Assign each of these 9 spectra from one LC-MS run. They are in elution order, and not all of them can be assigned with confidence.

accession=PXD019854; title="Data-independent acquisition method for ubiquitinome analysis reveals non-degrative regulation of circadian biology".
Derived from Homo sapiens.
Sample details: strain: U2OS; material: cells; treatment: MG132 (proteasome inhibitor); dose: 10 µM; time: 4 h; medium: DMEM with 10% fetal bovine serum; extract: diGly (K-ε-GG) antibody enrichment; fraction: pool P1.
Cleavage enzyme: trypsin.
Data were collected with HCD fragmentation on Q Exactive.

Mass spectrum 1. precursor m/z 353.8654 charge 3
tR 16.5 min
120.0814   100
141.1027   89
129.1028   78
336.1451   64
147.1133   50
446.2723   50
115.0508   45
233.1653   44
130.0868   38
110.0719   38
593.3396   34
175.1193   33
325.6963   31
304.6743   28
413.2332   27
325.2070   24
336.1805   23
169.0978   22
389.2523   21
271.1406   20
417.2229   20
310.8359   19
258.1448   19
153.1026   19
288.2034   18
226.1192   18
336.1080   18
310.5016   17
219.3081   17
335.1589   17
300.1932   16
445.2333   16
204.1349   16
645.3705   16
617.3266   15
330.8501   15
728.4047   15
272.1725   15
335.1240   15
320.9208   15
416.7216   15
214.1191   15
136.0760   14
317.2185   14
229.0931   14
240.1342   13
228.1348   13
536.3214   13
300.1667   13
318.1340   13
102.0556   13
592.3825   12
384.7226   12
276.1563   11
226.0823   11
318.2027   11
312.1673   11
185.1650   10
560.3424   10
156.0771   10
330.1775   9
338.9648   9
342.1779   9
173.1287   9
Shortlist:
1) K[+114.0429]SINNLEK (high)
Intensity explained: 18%; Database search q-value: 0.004; Protein match: SWI/SNF-related matrix-associated actin-dependent regulator of chromatin subfamily A containing DEAD/H box 1 (SMARCAD1, Q9H4L7); Measured neutral mass: 1058.574 Da
Fragment matches: [(129.1028, "y(1)-H2O+"), (147.1133, "y(1)+"), (130.0868, "y(1)-NH3+"), (336.1805, "b(5)++"), (258.1448, "y(2)-H2O+"), (617.3266, "y(5)+"), (102.0556, "imm E"), (276.1563, "y(2)+"), (312.1673, "b(2)-H2O+"), (330.1775, "b(2)+")]

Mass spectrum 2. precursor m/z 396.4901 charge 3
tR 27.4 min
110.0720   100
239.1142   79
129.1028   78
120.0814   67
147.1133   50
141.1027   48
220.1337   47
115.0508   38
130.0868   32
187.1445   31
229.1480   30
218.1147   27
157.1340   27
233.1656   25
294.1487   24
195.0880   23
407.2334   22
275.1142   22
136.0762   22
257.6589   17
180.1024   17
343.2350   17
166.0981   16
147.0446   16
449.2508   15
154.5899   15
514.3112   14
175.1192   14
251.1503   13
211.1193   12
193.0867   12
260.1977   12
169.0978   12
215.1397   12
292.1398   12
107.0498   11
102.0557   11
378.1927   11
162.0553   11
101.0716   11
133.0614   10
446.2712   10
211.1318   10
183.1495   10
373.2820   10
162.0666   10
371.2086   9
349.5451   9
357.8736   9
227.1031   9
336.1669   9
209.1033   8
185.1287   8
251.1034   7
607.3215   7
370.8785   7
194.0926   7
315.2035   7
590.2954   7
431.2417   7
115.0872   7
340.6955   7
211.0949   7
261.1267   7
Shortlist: unidentified
Measured neutral mass: 1186.448 Da

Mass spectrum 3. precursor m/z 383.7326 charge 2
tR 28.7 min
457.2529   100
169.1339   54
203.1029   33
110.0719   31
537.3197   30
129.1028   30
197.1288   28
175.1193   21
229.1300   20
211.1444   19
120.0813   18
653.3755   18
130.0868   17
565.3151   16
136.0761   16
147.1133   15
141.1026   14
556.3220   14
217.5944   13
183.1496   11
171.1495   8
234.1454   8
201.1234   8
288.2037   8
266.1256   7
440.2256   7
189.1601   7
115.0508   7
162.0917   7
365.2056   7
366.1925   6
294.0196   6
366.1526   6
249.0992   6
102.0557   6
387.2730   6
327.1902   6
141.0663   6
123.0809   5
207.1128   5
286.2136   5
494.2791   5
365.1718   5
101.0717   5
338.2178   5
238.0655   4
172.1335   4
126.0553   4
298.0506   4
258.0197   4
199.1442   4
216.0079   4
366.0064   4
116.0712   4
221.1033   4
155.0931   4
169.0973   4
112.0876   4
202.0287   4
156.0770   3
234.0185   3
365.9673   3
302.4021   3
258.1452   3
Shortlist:
1) IPVPANR (low)
Measured neutral mass: 765.451 Da
Fragment matches: [(457.2529, "y(4)+"), (175.1193, "y(1)+"), (229.1300, "y(4)++"), (211.1444, "b(2)+"), (653.3755, "y(6)+"), (556.3220, "y(5)+"), (183.1496, "a(2)+"), (440.2256, "y(4)-NH3+"), (327.1902, "y(6)++"), (112.0876, "imm R-NH3")]

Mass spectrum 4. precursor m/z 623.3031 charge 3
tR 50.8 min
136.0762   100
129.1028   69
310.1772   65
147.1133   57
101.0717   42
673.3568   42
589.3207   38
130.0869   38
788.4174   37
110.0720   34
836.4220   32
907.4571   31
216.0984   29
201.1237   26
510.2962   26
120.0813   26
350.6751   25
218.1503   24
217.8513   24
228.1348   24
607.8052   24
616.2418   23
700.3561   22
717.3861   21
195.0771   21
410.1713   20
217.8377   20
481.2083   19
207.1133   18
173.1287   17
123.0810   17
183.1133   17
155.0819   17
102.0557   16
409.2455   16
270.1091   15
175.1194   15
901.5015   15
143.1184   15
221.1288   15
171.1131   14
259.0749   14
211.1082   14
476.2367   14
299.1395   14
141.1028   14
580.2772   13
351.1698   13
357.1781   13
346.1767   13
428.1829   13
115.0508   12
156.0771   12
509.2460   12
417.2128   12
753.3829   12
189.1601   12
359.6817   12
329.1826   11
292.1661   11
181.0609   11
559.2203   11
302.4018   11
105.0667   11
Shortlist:
1) QM[+15.9949]K[+114.0429]DISQAYYTVYK (very high)
Intensity explained: 42%; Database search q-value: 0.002; Protein match: Annexin A3 (ANXA3, P12429); Measured neutral mass: 1866.887 Da
Fragment matches: [(136.0762, "imm Y"), (129.1028, "y(1)-H2O+"), (310.1772, "y(2)+"), (147.1133, "y(1)+"), (101.0717, "a(1)+"), (673.3568, "y(5)+"), (130.0869, "y(1)-NH3+"), (836.4220, "y(6)+"), (907.4571, "y(7)+"), (510.2962, "y(4)+"), (616.2418, "b(4)-NH3+"), (410.1713, "internal-YYT-H2O"), (409.2455, "y(3)+"), (259.0749, "b(2)-NH3+"), (428.1829, "internal-YYT"), (329.1826, "internal-ISQ"), (292.1661, "y(2)-H2O+")]

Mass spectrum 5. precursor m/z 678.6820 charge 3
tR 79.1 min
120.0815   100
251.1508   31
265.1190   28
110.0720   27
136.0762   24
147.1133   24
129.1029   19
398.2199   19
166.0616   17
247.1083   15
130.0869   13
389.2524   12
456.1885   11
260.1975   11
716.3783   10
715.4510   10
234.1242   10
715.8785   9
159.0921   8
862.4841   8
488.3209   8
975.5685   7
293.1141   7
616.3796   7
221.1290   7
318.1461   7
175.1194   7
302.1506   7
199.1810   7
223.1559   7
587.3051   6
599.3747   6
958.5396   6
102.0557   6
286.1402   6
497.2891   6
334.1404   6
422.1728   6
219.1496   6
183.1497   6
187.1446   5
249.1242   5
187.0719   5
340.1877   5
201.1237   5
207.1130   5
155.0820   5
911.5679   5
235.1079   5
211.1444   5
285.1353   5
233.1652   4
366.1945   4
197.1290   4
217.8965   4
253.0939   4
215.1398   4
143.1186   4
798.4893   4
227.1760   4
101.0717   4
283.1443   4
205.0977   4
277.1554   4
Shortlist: no confident match
Measured neutral mass: 2033.024 Da

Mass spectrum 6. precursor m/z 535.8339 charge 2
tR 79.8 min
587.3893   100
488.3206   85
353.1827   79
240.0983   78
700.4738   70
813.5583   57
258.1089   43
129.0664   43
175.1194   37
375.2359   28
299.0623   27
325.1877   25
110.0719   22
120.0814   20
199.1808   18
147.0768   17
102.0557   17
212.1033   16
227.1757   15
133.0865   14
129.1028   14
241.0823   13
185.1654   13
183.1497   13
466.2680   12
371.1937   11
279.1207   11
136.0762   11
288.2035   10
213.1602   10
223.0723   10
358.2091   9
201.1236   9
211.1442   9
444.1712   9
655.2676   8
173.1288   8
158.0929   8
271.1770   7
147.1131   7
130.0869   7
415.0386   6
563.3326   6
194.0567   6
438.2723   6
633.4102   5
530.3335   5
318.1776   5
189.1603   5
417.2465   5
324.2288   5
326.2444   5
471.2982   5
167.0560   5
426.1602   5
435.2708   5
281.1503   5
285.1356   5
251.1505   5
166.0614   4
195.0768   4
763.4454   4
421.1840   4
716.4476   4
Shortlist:
1) EQLLVLSLR (very high)
Intensity explained: 66%; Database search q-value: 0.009; Protein match: Inositol polyphosphate 4-phosphatase type II (INPP4B, O15327); Measured neutral mass: 1069.653 Da
Fragment matches: [(587.3893, "y(5)+"), (488.3206, "y(4)+"), (353.1827, "b(3)-H2O+"), (240.0983, "b(2)-H2O+"), (700.4738, "y(6)+"), (813.5583, "y(7)+"), (258.1089, "b(2)+"), (175.1194, "y(1)+"), (375.2359, "y(3)+"), (199.1808, "internal-LL-CO"), (102.0557, "a(1)+"), (227.1757, "internal-LL"), (241.0823, "b(2)-NH3+"), (185.1654, "internal-LV-CO"), (466.2680, "b(4)-H2O+"), (371.1937, "b(3)+"), (288.2035, "y(2)+"), (213.1602, "internal-LV"), (358.2091, "y(3)-NH3+"), (201.1236, "internal-LS"), (173.1288, "internal-LS-CO"), (158.0929, "y(1)-NH3+"), (271.1770, "y(2)-NH3+"), (326.2444, "internal-LLV"), (471.2982, "y(4)-NH3+")]

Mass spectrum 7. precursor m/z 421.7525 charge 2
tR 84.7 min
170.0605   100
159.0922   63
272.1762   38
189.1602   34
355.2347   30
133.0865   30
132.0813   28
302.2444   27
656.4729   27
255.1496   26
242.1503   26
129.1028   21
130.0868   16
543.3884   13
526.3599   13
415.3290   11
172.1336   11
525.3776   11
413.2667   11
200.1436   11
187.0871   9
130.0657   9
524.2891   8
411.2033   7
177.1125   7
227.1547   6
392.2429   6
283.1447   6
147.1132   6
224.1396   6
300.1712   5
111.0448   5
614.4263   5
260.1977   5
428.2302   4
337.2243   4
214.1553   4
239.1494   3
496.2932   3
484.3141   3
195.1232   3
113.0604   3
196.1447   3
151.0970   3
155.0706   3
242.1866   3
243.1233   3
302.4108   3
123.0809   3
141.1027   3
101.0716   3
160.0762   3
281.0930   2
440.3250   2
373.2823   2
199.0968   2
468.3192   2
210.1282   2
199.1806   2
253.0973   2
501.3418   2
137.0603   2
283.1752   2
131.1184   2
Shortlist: no confident match
Measured neutral mass: 841.490 Da

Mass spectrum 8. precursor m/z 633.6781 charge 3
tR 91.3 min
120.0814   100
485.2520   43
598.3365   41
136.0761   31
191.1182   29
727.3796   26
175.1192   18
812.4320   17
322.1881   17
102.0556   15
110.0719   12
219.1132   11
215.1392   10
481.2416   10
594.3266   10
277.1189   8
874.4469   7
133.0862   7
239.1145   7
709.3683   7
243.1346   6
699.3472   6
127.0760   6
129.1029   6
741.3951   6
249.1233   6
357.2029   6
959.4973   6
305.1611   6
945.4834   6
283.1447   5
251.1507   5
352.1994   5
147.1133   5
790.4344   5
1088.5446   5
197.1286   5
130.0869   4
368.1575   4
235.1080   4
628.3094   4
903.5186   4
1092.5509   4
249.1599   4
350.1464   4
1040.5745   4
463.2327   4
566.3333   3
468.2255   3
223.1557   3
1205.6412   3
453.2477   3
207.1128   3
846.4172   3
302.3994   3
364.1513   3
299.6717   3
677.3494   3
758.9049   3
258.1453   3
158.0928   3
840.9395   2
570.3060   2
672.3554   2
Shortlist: no reliable match
Measured neutral mass: 1898.012 Da

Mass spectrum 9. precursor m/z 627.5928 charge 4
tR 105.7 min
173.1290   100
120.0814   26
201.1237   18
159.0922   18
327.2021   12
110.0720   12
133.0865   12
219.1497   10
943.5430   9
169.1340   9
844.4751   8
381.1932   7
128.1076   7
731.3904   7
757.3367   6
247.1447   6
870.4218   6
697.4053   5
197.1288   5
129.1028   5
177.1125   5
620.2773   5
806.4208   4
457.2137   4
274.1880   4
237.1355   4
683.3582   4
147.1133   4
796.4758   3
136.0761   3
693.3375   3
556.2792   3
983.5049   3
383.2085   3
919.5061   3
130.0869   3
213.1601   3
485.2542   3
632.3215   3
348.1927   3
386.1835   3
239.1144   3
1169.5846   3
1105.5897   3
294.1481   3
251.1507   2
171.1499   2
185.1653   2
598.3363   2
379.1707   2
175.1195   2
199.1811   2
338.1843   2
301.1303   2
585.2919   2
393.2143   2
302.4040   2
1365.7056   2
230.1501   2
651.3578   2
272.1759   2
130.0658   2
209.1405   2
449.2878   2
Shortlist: unidentified
Measured neutral mass: 2506.342 Da
Some peaks fit a peptide that may have been co-isolated: SIFVFTHVLVPVWIIHYYM[+15.9949]K (4+), giving y(1)+ 147.1133, b(2)+ 201.1237, y(2)+ 294.1481, b(3)+ 348.1927, y(3)+ 457.2137, y(4)+ 620.2773, y(5)+ 757.3367, y(6)+ 870.4218, y(7)+ 983.5049, y(8)+ 1169.5846, y(10)+ 1365.7056